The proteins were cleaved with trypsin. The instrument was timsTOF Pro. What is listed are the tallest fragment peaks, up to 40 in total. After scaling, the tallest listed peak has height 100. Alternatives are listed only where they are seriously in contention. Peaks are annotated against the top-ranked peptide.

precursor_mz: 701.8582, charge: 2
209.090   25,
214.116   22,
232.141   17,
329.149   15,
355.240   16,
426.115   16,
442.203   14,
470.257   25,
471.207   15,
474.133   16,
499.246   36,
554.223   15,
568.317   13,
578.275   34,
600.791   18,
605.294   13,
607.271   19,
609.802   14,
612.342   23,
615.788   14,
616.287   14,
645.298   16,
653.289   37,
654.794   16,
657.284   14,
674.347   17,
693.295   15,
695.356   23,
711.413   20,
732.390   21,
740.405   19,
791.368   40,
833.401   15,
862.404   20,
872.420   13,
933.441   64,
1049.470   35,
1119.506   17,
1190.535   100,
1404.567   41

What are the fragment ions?
791.368,y6
862.404,y7 +A
933.441,y8 +A
1119.506,y10 +AD
1190.535,y11 +A
645.298,y12²⁺ +V
355.240,b4
470.257,b5 +D
612.342,b7 +AA
711.413,b8 +V

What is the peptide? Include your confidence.
IVAADAAVWDDTR
Assignment confidence: 0.90

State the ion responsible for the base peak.
It is y11 at m/z 1190.535: the last 11 residues (AADAAVWDDTR), charge 1+.

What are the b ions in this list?
b4, b5, b7 and b8.

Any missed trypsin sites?
Count: 0.